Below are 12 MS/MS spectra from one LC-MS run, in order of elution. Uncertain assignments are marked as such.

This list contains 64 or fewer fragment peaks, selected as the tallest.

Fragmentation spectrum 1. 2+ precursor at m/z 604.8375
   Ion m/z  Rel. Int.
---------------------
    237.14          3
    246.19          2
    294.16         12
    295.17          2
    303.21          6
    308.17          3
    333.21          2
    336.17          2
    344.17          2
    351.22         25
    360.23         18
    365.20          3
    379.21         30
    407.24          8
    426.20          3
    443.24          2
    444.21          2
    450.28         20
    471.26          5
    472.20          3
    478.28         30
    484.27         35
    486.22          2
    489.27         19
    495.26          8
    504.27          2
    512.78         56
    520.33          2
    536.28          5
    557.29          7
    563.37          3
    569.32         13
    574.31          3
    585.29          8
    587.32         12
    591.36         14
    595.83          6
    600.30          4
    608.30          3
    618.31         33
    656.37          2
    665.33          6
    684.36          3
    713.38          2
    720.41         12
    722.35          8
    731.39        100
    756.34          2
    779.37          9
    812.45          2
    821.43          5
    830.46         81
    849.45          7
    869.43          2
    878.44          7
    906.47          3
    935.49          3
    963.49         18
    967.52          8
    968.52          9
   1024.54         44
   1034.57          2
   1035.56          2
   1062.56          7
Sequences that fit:
- AIGHVIEEGGVK | 99%
Mods: none
Formula: C53H89N15O17
Calculated mass: 1207.6561 Da
Bond coverage: 11 of 11
Source protein: Neuronal-specific septin-3 (SEPTIN3, Q9UH03)
Residues: 107-118
Observed mass: 1207.660 Da
Order not shown by the fragments: none
Peak annotations: y3 (303.21) | y4 (360.23) | y5 (489.27) | y6 (618.31) | y7 (731.39) | y8 (830.46) | y9 (967.52) | y9^2 (484.27) | y10 (1024.54) | y10^2 (512.78) | y11^2 (569.32) | b4 (379.21) | b5 (478.28) | b6 (591.36) | b7 (720.41) | b8 (849.45) | b9 (906.47) | b10 (963.49) | b11 (1062.56) | y5-18 (471.26) | y6-18 (600.30) | y7-18 (713.38) | y8-18 (812.45) | a4 (351.22) | a5 (450.28) | a6 (563.37) | a10 (935.49) | a11 (1034.57) | parent-18^2 (595.83) | HV internal (237.14) | GHV internal (294.16) | IGH internal (308.17) | IGHV internal (407.24) | y9 isotope (968.52) | a11 isotope (1035.56)

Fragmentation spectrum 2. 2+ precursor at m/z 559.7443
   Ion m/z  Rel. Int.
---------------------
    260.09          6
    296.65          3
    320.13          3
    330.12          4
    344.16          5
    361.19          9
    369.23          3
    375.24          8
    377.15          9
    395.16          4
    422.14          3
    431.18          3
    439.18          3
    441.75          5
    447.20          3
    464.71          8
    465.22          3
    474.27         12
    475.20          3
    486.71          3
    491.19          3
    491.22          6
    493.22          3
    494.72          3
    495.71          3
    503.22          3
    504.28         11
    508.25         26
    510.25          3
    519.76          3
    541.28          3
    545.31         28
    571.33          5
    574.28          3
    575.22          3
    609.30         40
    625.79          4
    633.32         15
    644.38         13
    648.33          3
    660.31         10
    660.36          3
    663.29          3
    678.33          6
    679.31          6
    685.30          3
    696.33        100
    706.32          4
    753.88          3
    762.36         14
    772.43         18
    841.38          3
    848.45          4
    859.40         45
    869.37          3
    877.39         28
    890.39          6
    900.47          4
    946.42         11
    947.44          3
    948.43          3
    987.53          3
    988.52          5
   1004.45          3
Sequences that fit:
- DGYSSRDYR | 60%
Observed mass: 1117.474 Da
Peak annotations: y4 (609.30) | y5 (696.33) | y7 (946.42) | y4-17^2 (296.65) | y5-18 (678.33) | y5-17 (679.31) | y7-18^2 (464.71) | y8-18^2 (493.22) | GYSS internal (395.16)

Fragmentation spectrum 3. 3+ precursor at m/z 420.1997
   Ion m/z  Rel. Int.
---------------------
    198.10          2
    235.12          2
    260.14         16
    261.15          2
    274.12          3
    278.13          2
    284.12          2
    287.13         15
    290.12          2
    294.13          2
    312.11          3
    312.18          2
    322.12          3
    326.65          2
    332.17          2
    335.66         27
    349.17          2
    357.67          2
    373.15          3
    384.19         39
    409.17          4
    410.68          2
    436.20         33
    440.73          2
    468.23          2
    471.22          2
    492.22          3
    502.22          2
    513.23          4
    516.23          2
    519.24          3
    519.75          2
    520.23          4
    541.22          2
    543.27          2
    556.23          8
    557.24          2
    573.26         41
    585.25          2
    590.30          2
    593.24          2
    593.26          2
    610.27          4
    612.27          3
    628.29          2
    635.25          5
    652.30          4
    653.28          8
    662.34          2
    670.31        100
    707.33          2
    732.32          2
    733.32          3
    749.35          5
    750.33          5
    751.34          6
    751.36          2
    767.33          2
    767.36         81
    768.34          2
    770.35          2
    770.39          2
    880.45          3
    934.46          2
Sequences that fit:
- GFC[Propionamide]LPPHC[Propionamide]SR | 99%
Mods: propionamide on C3 and propionamide on C8
Formula: C54H83N17O14S2
Calculated mass: 1257.5747 Da
Bond coverage: 5 of 9
Source protein: Creatine kinase B-type (CKB, P12277)
Residues: 139-148
Observed mass: 1257.577 Da
Order not shown by the fragments: G1-C3, C8-R10
Peak annotations: y3 (436.20) | y4 (573.26) | y4^2 (287.13) | y5 (670.31) | y5^2 (335.66) | y6 (767.36) | y6^2 (384.19) | y7 (880.45) | y7^2 (440.73) | b4 (492.22) | y4-17 (556.23) | y4-18^2 (278.13) | y5-18 (652.30) | y5-17 (653.28) | y5-18^2 (326.65) | y6-18 (749.35) | y6-17 (750.33) | y8-17^2 (519.24) | PH internal (235.12) | HC[Propionamide]-28 internal (284.12) | FC[Propionamide]-28 internal (294.13) | HC[Propionamide] internal (312.11) | FC[Propionamide] internal (322.12) | PPH internal (332.17) | PHC[Propionamide] internal (409.17)

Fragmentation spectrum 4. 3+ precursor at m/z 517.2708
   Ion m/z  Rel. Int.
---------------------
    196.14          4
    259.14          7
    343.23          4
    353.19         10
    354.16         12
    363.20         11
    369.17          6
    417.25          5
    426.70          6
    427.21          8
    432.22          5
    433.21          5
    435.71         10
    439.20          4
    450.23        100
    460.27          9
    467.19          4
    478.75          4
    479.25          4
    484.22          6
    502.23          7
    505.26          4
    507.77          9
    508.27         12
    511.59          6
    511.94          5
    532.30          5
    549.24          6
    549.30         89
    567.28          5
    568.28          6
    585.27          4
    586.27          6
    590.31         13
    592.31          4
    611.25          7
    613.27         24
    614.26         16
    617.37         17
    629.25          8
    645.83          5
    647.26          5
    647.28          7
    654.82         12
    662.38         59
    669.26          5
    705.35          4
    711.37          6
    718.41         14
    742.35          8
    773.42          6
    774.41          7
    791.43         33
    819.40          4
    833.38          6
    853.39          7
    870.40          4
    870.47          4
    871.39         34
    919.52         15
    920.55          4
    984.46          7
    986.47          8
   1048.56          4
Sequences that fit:
- QLEMEKEIVSSTR | 99%
Mods: none
Formula: C64H112N18O24S
Calculated mass: 1548.7818 Da
Bond coverage: 10 of 12
Source protein: Early endosome antigen 1 (EEA1, Q15075)
Residues: 773-785
Observed mass: 1548.791 Da
Order not shown by the fragments: S11-R13
Peak annotations: y3 (363.20) | y4 (450.23) | y5 (549.30) | y6 (662.38) | y7 (791.43) | y8 (919.52) | y8^2 (460.27) | y9 (1048.56) | y10^2 (590.31) | y11^2 (654.82) | y12^2 (711.37) | b4 (502.23) | y2-17 (259.14) | y4-18 (432.22) | y4-17 (433.21) | y7-18 (773.42) | y11-18^2 (645.83) | b3-18 (353.19) | b3-17 (354.16) | b4-18 (484.22) | b5-18 (613.27) | b6-17 (742.35) | b7-18 (870.40) | b7-17 (871.39) | b7-18^2 (435.71) | b8-17 (984.46) | parent-17^3 (511.59)

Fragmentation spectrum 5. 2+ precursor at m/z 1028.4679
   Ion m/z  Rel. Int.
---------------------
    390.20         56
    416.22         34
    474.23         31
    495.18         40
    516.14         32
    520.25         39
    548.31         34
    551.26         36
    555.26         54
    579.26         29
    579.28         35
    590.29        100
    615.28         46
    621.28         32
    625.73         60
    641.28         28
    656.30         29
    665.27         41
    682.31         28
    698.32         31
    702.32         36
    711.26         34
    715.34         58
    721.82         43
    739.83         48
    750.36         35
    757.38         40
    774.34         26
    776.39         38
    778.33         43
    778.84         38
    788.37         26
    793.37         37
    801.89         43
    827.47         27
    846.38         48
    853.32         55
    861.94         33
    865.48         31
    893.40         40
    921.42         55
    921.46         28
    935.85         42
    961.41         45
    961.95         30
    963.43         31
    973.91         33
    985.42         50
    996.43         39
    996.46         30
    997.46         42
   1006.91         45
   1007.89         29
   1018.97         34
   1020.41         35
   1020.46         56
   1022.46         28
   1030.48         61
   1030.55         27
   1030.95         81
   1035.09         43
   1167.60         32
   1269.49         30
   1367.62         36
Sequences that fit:
- MPAISDQDM[Oxidation]NAYLAEQSR | 60%
Observed mass: 2054.921 Da
Peak annotations: y3 (390.20) | y5 (590.29) | y13^2 (778.84) | b6 (615.28) | parent-64^2 (996.46)

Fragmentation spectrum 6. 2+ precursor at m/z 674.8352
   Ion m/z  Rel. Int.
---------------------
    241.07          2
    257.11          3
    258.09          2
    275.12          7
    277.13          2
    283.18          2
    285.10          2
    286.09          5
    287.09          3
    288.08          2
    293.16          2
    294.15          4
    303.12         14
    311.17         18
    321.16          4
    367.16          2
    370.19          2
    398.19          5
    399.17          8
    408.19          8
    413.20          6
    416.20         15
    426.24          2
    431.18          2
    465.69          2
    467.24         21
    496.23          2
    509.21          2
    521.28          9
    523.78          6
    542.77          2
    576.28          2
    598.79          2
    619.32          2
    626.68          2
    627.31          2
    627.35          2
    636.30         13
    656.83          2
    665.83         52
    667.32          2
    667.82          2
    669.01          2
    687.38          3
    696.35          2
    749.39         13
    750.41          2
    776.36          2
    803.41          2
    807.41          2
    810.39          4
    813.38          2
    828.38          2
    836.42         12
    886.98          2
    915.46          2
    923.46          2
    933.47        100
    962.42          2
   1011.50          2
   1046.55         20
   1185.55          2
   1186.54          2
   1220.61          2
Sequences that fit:
- QC[Propionamide]LPSLDLSC[Propionamide]K | 99%
Mods: propionamide on C2 and propionamide on C10
Formula: C56H97N15O19S2
Calculated mass: 1347.6527 Da
Bond coverage: 9 of 10
Source protein: DNA-dependent protein kinase catalytic subunit (PRKDC, P78527)
Residues: 1498-1508
Observed mass: 1347.656 Da
Order not shown by the fragments: C10-K11
Peak annotations: y2 (321.16) | y3 (408.19) | y4 (521.28) | y5 (636.30) | y6 (749.39) | y7 (836.42) | y8 (933.47) | y8^2 (467.24) | y9 (1046.55) | y9^2 (523.78) | y10 (1220.61) | b2 (303.12) | b3 (416.20) | b7 (828.38) | y8-18 (915.46) | b2-18 (285.10) | b2-17 (286.09) | b3-18 (398.19) | b3-17 (399.17) | b4-17 (496.23) | b7-18 (810.39) | b8-18 (923.46) | b9-17 (1011.50) | b10-17 (1185.55) | a2 (275.12) | parent-18^2 (665.83) | PSLD internal (413.20) | b10-17 isotope (1186.54)

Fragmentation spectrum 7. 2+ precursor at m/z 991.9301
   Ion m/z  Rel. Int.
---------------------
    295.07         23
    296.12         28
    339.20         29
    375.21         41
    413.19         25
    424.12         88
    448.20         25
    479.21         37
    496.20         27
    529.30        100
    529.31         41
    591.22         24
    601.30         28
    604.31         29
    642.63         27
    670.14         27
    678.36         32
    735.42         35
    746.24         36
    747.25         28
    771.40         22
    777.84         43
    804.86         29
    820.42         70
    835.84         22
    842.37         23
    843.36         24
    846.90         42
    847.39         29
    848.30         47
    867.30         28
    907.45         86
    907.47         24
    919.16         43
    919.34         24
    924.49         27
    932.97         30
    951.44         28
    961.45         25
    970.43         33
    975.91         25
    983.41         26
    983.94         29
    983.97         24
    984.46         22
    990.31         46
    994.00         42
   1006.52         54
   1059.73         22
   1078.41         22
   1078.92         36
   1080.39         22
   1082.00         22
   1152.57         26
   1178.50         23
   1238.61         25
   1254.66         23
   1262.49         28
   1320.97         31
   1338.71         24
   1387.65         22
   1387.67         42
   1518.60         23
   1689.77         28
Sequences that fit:
- M[Oxidation]M[Oxidation]EYGTTMVSYQPLGDK | 90%
Mods: oxidation on M1 and oxidation on M2
Formula: C84H131N19O30S3
Calculated mass: 1981.8471 Da
Bond coverage: 7 of 16
Source protein: Glutamate decarboxylase 2 (GAD2, Q05329)
Residues: 537-553
Observed mass: 1981.846 Da
Order not shown by the fragments: Y4-T6, T7-M8, Y11-Q12, P13-K17
Peak annotations: y5 (529.30) | y7 (820.42) | y8 (907.45) | y9 (1006.52) | y11 (1238.61) | b2 (295.07) | b3 (424.12) | parent-17^2 (983.41) | QPL internal (339.20)

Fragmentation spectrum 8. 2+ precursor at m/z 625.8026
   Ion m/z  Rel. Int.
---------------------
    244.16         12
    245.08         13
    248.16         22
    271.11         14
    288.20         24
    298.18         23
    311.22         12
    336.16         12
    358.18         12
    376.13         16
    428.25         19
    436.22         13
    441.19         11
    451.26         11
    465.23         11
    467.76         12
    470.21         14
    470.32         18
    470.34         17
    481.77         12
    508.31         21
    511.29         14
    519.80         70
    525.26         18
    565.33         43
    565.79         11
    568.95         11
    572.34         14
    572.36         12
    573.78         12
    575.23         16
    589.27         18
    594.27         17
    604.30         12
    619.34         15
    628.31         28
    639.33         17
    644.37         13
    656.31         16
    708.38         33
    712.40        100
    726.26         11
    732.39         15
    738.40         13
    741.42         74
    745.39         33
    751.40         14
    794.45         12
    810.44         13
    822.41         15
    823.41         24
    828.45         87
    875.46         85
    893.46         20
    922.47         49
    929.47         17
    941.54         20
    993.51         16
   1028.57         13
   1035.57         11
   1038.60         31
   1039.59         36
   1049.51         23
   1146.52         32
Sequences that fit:
- NSC[Propionamide]YFGFITK | 99%
Mods: propionamide on C3
Formula: C58H83N13O16S
Calculated mass: 1249.5801 Da
Bond coverage: 6 of 9
Source protein: C-Jun-amino-terminal kinase-interacting protein 2 (MAPK8IP2, Q13387)
Residues: 766-775
Observed mass: 1249.591 Da
Order not shown by the fragments: N1-S2, F7-I8, T9-K10
Peak annotations: y2 (248.16) | y4 (508.31) | y5 (565.33) | y6 (712.40) | y7 (875.46) | y8 (1049.51) | y8^2 (525.26) | b3 (376.13) | b6-17 (726.26)

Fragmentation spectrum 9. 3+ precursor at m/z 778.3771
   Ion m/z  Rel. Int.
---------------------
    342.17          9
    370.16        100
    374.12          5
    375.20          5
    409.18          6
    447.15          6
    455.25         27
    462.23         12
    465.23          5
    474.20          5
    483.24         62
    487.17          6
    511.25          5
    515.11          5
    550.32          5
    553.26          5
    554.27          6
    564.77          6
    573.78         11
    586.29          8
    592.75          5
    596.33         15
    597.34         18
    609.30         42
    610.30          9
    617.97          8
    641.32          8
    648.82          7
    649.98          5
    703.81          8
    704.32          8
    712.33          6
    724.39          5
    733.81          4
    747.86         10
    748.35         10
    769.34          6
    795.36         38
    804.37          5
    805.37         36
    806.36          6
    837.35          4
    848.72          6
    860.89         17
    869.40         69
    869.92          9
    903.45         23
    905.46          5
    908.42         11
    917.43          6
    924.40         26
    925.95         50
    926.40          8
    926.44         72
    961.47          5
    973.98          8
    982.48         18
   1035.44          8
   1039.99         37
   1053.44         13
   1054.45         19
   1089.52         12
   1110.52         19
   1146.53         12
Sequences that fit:
- IRDPNQGGKDITEEIM[Oxidation]SGGGSR | 60%
Observed mass: 2332.109 Da
Peak annotations: y14^2 (748.35) | y16^2 (805.37) | y17^2 (869.40) | y18^2 (926.44) | y21^2 (1110.52) | b6 (724.39) | y17-17^2 (860.89) | y18-18^2 (917.43)
Apparently also in the isolation window: AFVHWYVGEGMEEGEFSEAR, 3+, precursor 777.34. Ions: y3 (375.20) | y4 (462.23) | y5 (609.30) | b5 (641.32) | y7 (795.36) | b7 (903.45) | y8 (924.40) | b9 (1089.52)

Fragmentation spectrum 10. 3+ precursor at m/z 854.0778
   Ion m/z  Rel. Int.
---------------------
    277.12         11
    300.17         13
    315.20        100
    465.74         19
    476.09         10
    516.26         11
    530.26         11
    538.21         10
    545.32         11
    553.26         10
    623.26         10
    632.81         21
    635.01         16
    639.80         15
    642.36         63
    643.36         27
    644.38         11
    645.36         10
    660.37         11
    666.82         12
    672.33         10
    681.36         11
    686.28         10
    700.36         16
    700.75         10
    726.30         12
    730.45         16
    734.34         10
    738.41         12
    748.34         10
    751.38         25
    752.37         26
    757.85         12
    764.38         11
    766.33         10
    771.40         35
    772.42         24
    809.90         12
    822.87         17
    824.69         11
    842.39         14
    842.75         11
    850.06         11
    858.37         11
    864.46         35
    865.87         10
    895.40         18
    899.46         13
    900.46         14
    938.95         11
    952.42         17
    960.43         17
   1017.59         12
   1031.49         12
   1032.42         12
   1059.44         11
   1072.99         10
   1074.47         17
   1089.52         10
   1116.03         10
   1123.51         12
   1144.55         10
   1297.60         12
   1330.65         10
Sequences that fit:
- DGATGHVLLTDSEFSMQEPMVPAK | 90%
Mods: none
Formula: C110H174N28O38S2
Calculated mass: 2559.1985 Da
Bond coverage: 7 of 23
Source protein: Liprin-alpha-4 (PPFIA4, O75335)
Residues: 775-798
Observed mass: 2559.212 Da
Order not shown by the fragments: D1-L8, T10-E13, F14-M16, P19-V21, P22-K24
Peak annotations: y3 (315.20) | y6 (642.36) | y7 (771.40) | y8 (899.46) | y11^2 (632.81) | b8 (751.38) | b9 (864.46) | b17^2 (895.40) | b21^2 (1123.51) | b13-18^2 (639.80) | y8 isotope (900.46)

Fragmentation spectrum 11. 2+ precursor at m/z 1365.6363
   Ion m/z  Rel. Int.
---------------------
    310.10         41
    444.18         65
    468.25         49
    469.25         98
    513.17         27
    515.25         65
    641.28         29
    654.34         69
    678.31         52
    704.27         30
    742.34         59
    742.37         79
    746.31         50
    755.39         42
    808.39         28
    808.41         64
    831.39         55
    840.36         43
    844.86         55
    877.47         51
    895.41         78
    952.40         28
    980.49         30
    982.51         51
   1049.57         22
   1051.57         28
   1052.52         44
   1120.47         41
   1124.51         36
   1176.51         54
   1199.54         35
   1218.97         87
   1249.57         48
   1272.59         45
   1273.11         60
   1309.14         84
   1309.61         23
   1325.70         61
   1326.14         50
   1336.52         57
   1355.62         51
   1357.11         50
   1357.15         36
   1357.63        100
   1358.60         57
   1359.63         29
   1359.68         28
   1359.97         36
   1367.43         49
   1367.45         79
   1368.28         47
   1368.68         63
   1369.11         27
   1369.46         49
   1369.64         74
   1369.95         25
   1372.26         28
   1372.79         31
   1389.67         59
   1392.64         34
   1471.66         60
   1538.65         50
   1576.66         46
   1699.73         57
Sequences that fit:
- ADQELMTYSHDNIIC[Propionamide]GITSVSFSK | 90%
Mods: propionamide on C15
Formula: C117H184N30O41S2
Calculated mass: 2729.2677 Da
Bond coverage: 8 of 23
Source protein: Guanine nucleotide-binding protein G(I)/G(S)/G(T) subunit beta-1 (GNB1, P62873)
Residues: 257-280
Observed mass: 2729.258 Da
Order not shown by the fragments: A1-D2, Q3-E4, L5-Y8, S9-H10, D11-N12, I13-I17, S19-V20, S21-K24
Peak annotations: y4 (468.25) | y6 (654.34) | y7 (755.39) | y12 (1325.70) | y22^2 (1272.59) | b4 (444.18) | b8 (952.40) | b10 (1176.51) | parent-17^2 (1357.15)

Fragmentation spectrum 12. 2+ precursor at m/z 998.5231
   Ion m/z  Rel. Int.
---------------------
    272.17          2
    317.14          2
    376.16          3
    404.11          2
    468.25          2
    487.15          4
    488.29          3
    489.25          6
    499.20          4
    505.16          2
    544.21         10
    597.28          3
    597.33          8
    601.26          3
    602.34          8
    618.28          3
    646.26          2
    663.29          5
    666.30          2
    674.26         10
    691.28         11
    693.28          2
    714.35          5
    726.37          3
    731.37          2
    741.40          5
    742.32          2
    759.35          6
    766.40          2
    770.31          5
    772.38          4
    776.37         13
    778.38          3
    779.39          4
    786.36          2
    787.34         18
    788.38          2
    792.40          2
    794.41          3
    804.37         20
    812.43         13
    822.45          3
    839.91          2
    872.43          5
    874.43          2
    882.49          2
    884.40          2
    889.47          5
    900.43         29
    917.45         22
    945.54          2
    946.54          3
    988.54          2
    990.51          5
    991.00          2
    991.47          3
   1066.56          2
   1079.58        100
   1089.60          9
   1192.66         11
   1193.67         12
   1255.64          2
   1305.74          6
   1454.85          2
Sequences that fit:
- WENNFLIPGLASGPPDLR | 90%
Mods: none
Formula: C92H138N24O26
Calculated mass: 1995.0214 Da
Bond coverage: 7 of 17
Source protein: Rab3 GTPase-activating protein catalytic subunit (RAB3GAP1, Q15042)
Residues: 492-509
Observed mass: 1995.032 Da
Order not shown by the fragments: W1-N4, P8-L10, S12-G13, P14-R18
Peak annotations: y5 (597.33) | y7 (741.40) | y8 (812.43) | y11 (1079.58) | y12 (1192.66) | y13 (1305.74) | b4 (544.21) | b5 (691.28) | b6 (804.37) | b7 (917.45) | b11 (1255.64) | y8-18 (794.41) | b5-17 (674.26) | b6-18 (786.36) | b6-17 (787.34) | b7-17 (900.43) | a5 (663.29) | a6 (776.37) | NNF internal (376.16) | NNFL internal (489.25) | y12 isotope (1193.67)

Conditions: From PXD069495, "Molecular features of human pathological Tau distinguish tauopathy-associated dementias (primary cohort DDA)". Material from Homo sapiens was analysed. The sample: material: cerebral cortex; clinical group: chronic traumatic encephalopathy; extract: sarkosyl-insoluble fraction. The sample was digested using trypsin. What were the spectra measured on? timsTOF Pro.